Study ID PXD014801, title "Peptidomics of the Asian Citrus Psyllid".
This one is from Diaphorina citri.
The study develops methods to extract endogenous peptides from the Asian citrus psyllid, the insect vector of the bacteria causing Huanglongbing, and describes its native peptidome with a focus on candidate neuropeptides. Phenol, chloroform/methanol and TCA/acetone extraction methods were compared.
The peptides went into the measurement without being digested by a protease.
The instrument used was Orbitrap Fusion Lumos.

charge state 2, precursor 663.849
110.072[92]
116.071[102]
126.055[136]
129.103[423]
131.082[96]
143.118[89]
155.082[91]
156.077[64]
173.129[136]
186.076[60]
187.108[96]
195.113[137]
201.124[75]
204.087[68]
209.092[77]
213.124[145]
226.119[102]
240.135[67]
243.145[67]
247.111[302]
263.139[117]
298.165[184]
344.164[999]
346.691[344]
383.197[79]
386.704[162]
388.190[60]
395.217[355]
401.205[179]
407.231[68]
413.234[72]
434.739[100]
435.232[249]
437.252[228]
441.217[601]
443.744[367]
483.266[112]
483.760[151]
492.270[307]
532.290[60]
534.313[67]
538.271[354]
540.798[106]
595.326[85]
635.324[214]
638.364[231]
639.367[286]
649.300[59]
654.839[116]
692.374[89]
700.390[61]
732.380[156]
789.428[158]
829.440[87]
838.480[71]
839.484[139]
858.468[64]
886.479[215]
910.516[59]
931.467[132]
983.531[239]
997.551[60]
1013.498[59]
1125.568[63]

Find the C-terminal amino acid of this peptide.
That is methionine (M).

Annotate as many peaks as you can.
y2 +PM 247.111; y3 +P 344.164; y4 +P 441.217; y5 +P 538.271; y6 +P 635.324; y7 +P 732.380; b2 +NK 243.145; b6 595.326; b6 2+ 298.165; b7 +P 692.374; b7 2+ 346.691; b8 +P 789.428; b8 2+ 395.217; b9 +P 886.479; b9 2+ 443.744; b10 +P 983.531; b10 2+ 492.270; b11 2+ +P 540.798; b2-NH3 226.119; b8-NH3 2+ 386.704; b9-H2O 2+ 434.739; b9-NH3 2+ 435.232; b10-H2O 2+ 483.266; b10-NH3 2+ 483.760; precursor-H2O 2+ 654.839; internal GP 155.082; internal PP 195.113

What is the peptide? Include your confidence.
- NKTGPPPPPPPPM (prob. 99%)

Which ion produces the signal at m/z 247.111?
The signal at m/z 247.111 corresponds to y2, namely the last 2 residues (PM), charge 1+.

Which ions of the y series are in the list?
y2, y3, y4, y5, y6 and y7.

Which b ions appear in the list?
b2, b6, b7, b8, b9, b10 and b11.